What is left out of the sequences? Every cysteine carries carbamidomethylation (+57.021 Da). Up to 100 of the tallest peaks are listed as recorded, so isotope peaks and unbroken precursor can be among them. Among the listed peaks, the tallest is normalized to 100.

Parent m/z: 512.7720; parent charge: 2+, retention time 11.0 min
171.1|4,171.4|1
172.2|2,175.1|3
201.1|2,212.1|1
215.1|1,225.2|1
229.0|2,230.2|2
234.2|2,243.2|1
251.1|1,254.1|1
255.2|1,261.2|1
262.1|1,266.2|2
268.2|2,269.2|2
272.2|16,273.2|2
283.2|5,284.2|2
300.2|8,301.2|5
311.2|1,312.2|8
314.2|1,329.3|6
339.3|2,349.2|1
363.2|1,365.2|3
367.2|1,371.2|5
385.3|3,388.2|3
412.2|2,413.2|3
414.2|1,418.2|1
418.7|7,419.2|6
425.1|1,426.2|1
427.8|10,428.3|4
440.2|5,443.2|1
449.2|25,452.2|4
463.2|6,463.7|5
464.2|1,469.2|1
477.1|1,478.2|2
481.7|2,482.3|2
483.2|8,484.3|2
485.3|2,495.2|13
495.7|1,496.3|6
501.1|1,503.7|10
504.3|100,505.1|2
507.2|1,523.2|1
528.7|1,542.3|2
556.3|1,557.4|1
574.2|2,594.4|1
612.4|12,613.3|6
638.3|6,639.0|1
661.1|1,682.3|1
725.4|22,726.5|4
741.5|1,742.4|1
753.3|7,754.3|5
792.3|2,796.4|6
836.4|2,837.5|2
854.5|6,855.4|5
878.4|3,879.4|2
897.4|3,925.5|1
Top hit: VAEIEAQHK
Probability: 0.99
Error: -5.3 ppm; Explained intensity: 28%; Backbone bonds with an ion: 7 of 8; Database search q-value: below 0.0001; From protein: Ribosomal protein/NADH dehydrogenase domain-containing protein (AB1Y20_003780, A0AB34J5N8); Protein positions: 161-169; Species: Prymnesium parvum; Neutral mass: 1023.529 Da; Stretches of unproven order: Q7-H8
Peak labels: b2 171.1; a3 272.2; b3 300.2; a4 385.3; y3 412.2; b4 413.2; b4 13C 414.2; y7^2+ 427.8; y8^2+ 463.2; y4 483.2; y4 13C 484.3; parent-H2O^2+ 503.7; y5 612.4; b6 613.3; y6 725.4; y6 13C 726.5; y7-H2O 836.4; y7 854.5; b8 878.4

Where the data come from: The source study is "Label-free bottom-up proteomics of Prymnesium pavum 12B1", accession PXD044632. The sample is from Prymnesium parvum. The sample: strain: 12B1; material: lyophilized cell pellet; extract: tryptic peptides (urea/SDS lysate). Proteins were proteolysed with trypsin. Note that the data were acquired on Orbitrap Fusion with CID fragmentation. Low-resolution MS/MS; allow 0.5 m/z on fragment masses.